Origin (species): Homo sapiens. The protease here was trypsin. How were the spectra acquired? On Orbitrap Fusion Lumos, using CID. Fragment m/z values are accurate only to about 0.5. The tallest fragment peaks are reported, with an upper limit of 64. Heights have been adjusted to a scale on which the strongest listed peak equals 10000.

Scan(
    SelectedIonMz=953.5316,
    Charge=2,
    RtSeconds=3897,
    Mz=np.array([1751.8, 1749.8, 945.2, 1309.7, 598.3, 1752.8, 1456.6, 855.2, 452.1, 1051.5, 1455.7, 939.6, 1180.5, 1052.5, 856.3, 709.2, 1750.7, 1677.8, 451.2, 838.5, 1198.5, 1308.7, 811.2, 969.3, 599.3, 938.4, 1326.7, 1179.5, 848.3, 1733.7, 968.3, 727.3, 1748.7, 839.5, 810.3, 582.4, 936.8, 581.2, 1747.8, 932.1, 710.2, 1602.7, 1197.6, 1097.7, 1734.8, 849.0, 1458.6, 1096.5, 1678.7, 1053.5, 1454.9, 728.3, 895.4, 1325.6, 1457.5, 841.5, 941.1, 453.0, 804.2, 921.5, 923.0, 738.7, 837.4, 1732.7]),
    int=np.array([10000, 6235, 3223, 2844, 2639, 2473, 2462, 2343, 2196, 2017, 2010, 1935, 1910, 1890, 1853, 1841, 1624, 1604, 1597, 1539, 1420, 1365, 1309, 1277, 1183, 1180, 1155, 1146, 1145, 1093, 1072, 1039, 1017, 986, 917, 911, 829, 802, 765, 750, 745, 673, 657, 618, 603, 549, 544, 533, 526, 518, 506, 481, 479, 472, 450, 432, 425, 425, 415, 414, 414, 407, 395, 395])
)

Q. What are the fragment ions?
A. 451.2 y(1)+ +K(tmtpro); 598.3 y(2)+ +F; 727.3 y(3)+ +E; 855.2 y(4)+ +Q; 968.3 y(5)+ +I; 1096.5 y(6)+ +Q; 1197.6 y(7)+ +T; 1325.6 y(8)+ +Q; 452.1 b(1)+ +(tmtpro)-F; 581.2 b(2)+ +E; 709.2 b(3)+ +Q; 810.3 b(4)+ +T; 938.4 b(5)+ +Q; 1051.5 b(6)+ +I; 1179.5 b(7)+ +Q; 1308.7 b(8)+ +E; 1455.7 b(9)+ +F; 837.4 y(4)-H2O+; 838.5 y(4)-NH3+; 1180.5 y(7)-NH3+; 921.5 b(5)-NH3+; 453.0 b(1)+ isotope; 599.3 y(2)+ isotope; 710.2 b(3)+ isotope; 728.3 y(3)+ isotope; 839.5 y(4)-NH3+ isotope

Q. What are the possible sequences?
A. (tmtpro)-FEQTQIQEFK(tmtpro), probability 0.99

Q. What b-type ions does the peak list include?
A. b1, b2, b3, b4, b5, b6, b7, b8 and b9.

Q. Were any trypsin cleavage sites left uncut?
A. No missed sites.

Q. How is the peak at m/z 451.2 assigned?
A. The signal at m/z 451.2 is annotated y(1)+: the last residue (K), charge 1+.

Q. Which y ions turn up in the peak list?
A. y1, y2, y3, y4, y5, y6, y7 and y8.